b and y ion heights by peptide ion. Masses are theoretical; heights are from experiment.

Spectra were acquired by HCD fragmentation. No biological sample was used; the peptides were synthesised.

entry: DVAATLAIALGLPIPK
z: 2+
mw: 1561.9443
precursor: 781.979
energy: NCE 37
|m/z|相対強度 %|帰属|
|-----|-----|-----|
|147.1128|10|y1|
|215.1026|26|b2|
|244.1656|100|y2|
|286.1397|28|b3|
|357.1768|6|b4|
|454.3024|45|y4|
|458.2245|3|b5|
|567.3865|6|y5|
|571.3086|5|b6|
|624.4079|13|y6|
|642.3457|4|b7|
|737.4920|11|y7|
|808.5291|16|y8|
|826.4669|2|b9|
|921.6132|14|y9|
|992.6503|20|y10|
|1105.7344|9|y11|
|1206.7820|7|y12|

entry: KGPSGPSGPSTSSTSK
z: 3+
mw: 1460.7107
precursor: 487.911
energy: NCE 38
|m/z|相対強度 %|帰属|
|-----|-----|-----|
|147.1128|17|y1|
|186.1237|7|b2|
|234.1448|30|y2|
|335.1925|22|y3|
|397.6982|35|y8^2|
|422.2245|15|y4|
|427.2299|63|b5|
|509.2566|42|y5|
|610.3043|44|y6|
|611.3148|20|b7|
|668.3362|100|b8|
|697.3363|73|y7|
|794.3890|17|y8|
|851.4105|9|y9|

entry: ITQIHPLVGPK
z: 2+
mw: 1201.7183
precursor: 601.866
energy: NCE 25
|m/z|相対強度 %|帰属|
|-----|-----|-----|
|147.1128|8|y1|
|215.1390|52|b2|
|244.1656|6|y2|
|301.1870|17|y3|
|343.1976|42|b3|
|374.2292|6|y7^2|
|400.2554|5|y4|
|430.7713|6|y8^2|
|456.2816|18|b4|
|494.8005|47|y9^2|
|513.3395|5|y5|
|545.3244|100|y10^2|
|610.3923|81|y6|
|690.3933|1|b6|
|747.4512|70|y7|
|803.4774|2|b7|
|860.5353|29|y8|
|902.5458|7|b8|
|988.5938|17|y9|
|1089.6415|1|y10|

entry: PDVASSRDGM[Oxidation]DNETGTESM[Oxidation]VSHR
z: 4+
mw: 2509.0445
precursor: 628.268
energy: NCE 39
|m/z|相対強度 %|帰属|
|-----|-----|-----|
|156.5926|2|y2^2|
|175.1190|27|y1|
|200.1086|3|y3^2|
|213.0870|100|b2|
|249.6428|2|y4^2|
|312.1554|28|b3|
|323.1605|1|y5^2|
|357.1825|2|b7^2|
|366.6765|9|y6^2|
|383.1925|9|b4|
|399.2099|52|y3|
|431.1978|2|y7^2|
|443.2067|3|b9^2|
|481.7216|3|y8^2|
|498.2783|38|y4|
|510.2324|2|y9^2|
|516.7244|3|b10^2|
|560.7562|5|y10^2|
|574.2379|7|b11^2|
|631.2593|9|b12^2|
|645.3137|10|y5|
|682.2990|3|y12^2|
|695.7806|8|b13^2|
|713.3577|2|b7|
|732.3458|26|y6|
|746.3044|3|b14^2|
|774.8152|2|b15^2|
|828.3846|3|b8|
|861.3883|12|y7|
|885.4061|2|b9|
|962.4360|6|y8|
|1019.4575|14|y9|
|1032.4415|3|b10|
|1120.5051|6|y10|
|1147.4684|2|b11|

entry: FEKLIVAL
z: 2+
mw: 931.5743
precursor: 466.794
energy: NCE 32
|m/z|相対強度 %|帰属|
|-----|-----|-----|
|132.1019|100|y1|
|203.1390|80|y2|
|277.1183|15|b2|
|405.2133|14|b3|
|518.2973|44|b4|
|631.3813|42|b5|
|656.4705|12|y6|
|730.4498|25|b6|
|785.5131|3|y7|
|801.4869|12|b7|

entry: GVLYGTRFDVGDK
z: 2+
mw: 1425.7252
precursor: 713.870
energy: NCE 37
|m/z|相対強度 %|帰属|
|-----|-----|-----|
|147.1128|61|y1|
|157.0972|44|b2|
|262.1397|27|y2|
|270.1812|39|b3|
|319.1612|50|y3|
|418.2296|62|y4|
|497.7513|4|y9^2|
|533.2566|4|y5|
|579.2829|19|y10^2|
|591.3137|4|b6|
|635.8250|25|y11^2|
|680.3250|5|y6|
|685.3591|4|y12^2|
|747.4148|7|b7|
|836.4261|5|y7|
|994.4952|68|y9|
|1009.5101|100|b9|
|1108.5786|7|b10|
|1157.5586|75|y10|
|1165.6000|8|b11|
|1270.6426|30|y11|
|1280.6270|25|b12|